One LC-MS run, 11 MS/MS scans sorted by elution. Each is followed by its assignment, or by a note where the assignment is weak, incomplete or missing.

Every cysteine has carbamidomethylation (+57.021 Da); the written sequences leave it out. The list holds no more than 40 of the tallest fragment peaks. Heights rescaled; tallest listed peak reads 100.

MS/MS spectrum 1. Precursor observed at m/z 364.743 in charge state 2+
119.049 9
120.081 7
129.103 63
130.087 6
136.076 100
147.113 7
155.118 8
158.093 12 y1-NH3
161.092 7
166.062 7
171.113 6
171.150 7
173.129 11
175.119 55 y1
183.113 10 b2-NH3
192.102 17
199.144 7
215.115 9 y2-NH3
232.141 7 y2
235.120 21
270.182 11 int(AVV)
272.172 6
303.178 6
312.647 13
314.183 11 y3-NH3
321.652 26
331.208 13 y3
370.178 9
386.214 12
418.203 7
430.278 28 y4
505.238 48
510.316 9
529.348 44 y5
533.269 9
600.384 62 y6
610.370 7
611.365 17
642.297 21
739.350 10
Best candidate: KAVVVGR
Confidence: almost certain
Molecular formula: C32H61N11O8 | Protein: Bifunctional protein FolD (folD, Q2RIB4) | Precursor neutral mass: 727.471 Da

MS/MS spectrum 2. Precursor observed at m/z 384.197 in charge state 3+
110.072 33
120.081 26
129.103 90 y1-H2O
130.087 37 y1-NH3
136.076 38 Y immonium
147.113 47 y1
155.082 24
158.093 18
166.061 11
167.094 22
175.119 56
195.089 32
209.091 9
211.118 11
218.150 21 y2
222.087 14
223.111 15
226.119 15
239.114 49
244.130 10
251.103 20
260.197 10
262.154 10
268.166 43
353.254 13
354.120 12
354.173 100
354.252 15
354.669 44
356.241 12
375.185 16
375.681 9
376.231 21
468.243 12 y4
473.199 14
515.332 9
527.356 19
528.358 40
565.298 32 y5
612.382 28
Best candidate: LDKNDPSYAK
Confidence: highly likely
Molecular formula: C50H79N13O18 | Precursor neutral mass: 1149.569 Da

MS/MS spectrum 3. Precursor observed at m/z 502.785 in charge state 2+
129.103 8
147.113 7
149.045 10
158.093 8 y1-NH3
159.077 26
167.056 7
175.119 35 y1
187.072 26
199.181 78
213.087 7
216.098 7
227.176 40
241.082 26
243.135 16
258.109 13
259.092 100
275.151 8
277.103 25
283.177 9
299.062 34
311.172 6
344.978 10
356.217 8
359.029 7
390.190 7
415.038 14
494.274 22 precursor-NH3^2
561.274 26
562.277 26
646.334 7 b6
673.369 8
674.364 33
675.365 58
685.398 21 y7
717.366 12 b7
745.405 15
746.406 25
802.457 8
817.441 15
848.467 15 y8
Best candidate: RYPSAAALR
Confidence: highly likely
Molecular formula: C44H73N15O12 | Precursor neutral mass: 1003.555 Da

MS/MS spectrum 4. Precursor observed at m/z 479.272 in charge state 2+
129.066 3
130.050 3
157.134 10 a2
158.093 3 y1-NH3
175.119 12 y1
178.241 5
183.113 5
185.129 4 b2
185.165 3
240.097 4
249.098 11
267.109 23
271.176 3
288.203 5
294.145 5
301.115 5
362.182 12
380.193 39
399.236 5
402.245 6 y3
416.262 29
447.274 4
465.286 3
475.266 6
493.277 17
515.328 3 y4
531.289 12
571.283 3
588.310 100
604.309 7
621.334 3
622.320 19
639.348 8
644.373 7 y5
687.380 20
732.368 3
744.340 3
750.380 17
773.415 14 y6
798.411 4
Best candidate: ALEEILNR
Confidence: more likely than not
Close rivals: AILEEGVAR (less likely)
More than one peptide fits the precursor and some of the fragments.
Precursor neutral mass: 956.529 Da
Probably mixed in: EHLIEQVGDQLR/3 at m/z 479.59, with b2 at 267.109, y2 at 288.203, b3 at 380.193, y3 at 416.262, b4 at 493.277, y4 at 531.289, y5 at 588.310, b5 at 622.320, y6 at 687.380, b6 at 750.380

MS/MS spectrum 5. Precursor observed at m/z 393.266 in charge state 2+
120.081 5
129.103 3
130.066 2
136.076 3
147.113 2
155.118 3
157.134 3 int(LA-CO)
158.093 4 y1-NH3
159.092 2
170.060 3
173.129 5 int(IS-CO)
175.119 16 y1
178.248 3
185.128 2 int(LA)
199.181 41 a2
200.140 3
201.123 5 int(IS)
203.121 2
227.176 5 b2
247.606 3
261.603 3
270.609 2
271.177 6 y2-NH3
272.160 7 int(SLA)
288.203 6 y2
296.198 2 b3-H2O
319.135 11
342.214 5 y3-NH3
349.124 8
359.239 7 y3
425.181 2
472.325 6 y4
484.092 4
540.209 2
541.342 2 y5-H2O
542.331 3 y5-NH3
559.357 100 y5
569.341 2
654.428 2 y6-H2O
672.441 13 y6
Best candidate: LISLALR
Confidence: almost certain
Molecular formula: C36H68N10O9 | Precursor neutral mass: 784.517 Da

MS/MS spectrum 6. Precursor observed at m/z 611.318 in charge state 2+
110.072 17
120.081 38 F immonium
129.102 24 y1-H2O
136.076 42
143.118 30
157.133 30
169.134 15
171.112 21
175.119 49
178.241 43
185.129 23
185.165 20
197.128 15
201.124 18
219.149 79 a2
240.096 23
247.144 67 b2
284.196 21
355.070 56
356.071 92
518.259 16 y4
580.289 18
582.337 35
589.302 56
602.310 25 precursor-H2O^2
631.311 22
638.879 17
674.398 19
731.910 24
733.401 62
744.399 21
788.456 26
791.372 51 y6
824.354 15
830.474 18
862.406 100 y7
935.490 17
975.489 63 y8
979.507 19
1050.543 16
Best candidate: VFIASWNQEK
Confidence: highly likely
Molecular formula: C57H84N14O16 | Precursor neutral mass: 1220.621 Da

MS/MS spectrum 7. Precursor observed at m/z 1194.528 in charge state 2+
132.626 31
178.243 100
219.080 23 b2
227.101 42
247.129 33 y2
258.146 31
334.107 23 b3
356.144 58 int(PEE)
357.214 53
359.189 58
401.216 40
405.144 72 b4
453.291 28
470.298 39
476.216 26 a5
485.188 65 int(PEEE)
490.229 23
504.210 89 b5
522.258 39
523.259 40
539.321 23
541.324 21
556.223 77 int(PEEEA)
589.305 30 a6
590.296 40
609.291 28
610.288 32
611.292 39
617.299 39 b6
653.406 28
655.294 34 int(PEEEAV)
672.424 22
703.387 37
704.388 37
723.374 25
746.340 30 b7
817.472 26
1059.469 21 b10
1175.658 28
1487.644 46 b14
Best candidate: M[Oxidation]ADAVIEGQQGQDQPEEEAVVE
Confidence: highly likely
Molecular formula: C97H154N26O42S | Protein: Small ribosomal subunit protein uS2 (rpsB, Q2RJP3) | Precursor neutral mass: 2387.041 Da

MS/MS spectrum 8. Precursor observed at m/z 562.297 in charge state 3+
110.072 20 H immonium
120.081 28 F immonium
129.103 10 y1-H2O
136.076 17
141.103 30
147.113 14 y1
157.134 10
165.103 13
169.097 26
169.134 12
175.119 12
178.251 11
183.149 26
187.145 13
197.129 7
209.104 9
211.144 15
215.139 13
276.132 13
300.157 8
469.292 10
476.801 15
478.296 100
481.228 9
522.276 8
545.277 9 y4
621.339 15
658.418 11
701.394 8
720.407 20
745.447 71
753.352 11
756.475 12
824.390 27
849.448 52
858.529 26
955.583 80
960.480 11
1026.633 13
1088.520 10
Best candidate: VQEPMLDLTLFHNK
Confidence: about even
Precursor neutral mass: 1683.869 Da

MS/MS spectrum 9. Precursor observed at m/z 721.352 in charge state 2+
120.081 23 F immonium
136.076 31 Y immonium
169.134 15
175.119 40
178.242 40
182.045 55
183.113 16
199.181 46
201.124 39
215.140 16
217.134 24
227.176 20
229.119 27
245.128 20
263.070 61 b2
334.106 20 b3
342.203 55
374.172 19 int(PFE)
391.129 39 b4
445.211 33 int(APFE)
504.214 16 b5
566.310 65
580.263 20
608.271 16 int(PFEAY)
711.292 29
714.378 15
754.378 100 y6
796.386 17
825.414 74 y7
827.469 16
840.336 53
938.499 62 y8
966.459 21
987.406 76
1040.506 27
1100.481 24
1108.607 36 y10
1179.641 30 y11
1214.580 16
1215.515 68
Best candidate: DM[Oxidation]AGLLAPFEAYK
Confidence: highly likely
Molecular formula: C66H100N14O20S | Precursor neutral mass: 1440.689 Da
Probably mixed in: ILDLFEMTCGSR/2 at m/z 721.34, with y1 at 175.119, b2 at 227.176, b3 at 342.203, y6 at 711.292, y7 at 840.336, y8 at 987.406, y9 at 1100.481, y10 at 1215.515

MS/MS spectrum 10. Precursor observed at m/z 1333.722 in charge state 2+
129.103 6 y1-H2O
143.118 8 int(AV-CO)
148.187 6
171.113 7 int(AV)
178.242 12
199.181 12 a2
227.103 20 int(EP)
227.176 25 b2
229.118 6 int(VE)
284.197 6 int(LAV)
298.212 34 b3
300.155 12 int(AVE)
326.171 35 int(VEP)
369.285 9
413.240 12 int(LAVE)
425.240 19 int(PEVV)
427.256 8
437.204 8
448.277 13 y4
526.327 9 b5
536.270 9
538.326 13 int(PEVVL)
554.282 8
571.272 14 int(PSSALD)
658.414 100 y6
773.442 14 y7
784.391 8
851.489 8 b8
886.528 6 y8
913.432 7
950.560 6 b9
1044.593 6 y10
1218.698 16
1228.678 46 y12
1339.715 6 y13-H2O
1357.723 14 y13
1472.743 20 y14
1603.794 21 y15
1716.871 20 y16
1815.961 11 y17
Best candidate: LLAVEPEVVLMDEPSSALDPISTLK
Confidence: almost certain
Molecular formula: C119H200N26O40S | Precursor neutral mass: 2665.429 Da

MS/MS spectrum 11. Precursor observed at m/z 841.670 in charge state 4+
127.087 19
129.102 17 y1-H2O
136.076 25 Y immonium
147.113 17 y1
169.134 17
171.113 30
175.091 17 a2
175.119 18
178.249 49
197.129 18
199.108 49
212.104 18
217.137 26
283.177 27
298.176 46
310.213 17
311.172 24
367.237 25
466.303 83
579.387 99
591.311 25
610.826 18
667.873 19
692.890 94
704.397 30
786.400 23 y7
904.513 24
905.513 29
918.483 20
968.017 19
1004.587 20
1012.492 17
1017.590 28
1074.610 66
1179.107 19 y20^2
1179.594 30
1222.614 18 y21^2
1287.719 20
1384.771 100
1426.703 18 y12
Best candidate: AMVENYVISPSLEEYLVHLFQDLNSSTHK
Confidence: about even
Precursor neutral mass: 3362.651 Da

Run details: Organism(s): Moorella thermoacetica ATCC 39073. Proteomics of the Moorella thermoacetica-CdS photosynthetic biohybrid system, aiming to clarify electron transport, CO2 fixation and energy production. Sample details: strain: ATCC 39073. Proteolytic enzyme: trypsin. Mass spectrometer: Orbitrap Fusion Lumos. Fragmentation method: HCD.